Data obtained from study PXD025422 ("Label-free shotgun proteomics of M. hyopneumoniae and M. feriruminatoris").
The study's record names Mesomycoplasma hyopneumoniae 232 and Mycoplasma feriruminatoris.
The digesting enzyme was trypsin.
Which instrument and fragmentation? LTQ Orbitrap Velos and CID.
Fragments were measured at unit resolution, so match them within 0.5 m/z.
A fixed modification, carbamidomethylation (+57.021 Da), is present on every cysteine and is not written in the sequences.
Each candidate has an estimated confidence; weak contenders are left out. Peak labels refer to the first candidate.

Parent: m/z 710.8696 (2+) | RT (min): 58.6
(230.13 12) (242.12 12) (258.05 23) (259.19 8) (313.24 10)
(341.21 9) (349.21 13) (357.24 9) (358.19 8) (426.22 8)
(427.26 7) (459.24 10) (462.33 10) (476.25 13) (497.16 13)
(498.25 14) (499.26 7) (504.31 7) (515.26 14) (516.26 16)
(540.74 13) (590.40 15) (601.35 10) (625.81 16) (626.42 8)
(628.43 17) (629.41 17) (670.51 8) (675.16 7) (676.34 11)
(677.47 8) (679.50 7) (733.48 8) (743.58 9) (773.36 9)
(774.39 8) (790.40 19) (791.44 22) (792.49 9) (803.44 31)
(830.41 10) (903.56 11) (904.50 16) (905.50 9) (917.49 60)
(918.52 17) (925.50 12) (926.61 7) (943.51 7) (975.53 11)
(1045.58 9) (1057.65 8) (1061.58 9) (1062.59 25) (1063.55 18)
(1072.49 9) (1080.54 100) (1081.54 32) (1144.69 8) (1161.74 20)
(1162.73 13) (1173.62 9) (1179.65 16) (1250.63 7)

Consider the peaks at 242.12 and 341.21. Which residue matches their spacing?
The difference is 99.09, which corresponds to valine (V), residue mass 99.07.

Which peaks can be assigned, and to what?
| m/z | ion |
|---|---|
| 349.21 | y3 |
| 462.33 | y4 |
| 803.44 | y7 |
| 917.49 | y8 |
| 459.24 | y8(2+) |
| 1080.54 | y9 |
| 540.74 | y9(2+) |
| 1179.65 | y10 |
| 1250.63 | y11 |
| 625.81 | y11(2+) |
| 242.12 | b3 |
| 341.21 | b4 |
| 504.31 | b5 |
| 733.48 | b7 |
| 830.41 | b8 |
| 1072.49 | b10 |
| 1173.62 | b11 |
| 230.13 | y2-H2O |
| 601.35 | b6-NH3 |
| 313.24 | a4 |
| 476.25 | a5 |
| 590.40 | y10(2+) or a6 |
| 918.52 | y8 M+1 |
| 1081.54 | y9 M+1 |

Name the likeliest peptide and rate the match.
GIAVYNDPELTTK 0.99